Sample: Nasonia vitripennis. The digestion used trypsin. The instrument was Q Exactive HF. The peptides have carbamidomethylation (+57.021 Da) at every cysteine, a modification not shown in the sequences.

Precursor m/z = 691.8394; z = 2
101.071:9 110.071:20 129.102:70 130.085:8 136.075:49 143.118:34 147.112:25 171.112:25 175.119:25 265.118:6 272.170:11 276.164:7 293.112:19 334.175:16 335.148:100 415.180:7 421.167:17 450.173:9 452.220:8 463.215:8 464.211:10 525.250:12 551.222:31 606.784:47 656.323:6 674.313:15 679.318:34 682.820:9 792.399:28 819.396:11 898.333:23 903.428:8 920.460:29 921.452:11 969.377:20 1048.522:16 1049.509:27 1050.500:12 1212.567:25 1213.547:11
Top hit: AVYEQLKTDCR
Confidence: 0.99
Molecular formula: C58H95N17O20S | Theoretical neutral mass: 1381.6660 Da | Precursor error: -1.3 ppm | Explained intensity: 69% | Backbone bonds with an ion: 10 of 10 | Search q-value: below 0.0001 | Taxon: Nasonia vitripennis | Residues the ladder does not order: none
Labelled peaks:
  101.071 imm. Q
  136.075 imm. Y
  143.118 a2
  171.112 b2
  175.119 y1
  265.118 int(YE-CO)
  293.112 int(YE)
  334.175 b3
  335.148 y2
  421.167 int(YEQ)
  450.173 y3
  452.220 y7-NH3++
  463.215 b4
  525.250 y8++
  551.222 y4
  606.784 y9++
  656.323 y10++
  679.318 y5
  792.399 y6
  903.428 y7-NH3
  920.460 y7
  1048.522 b9
  1049.509 y8
  1212.567 y9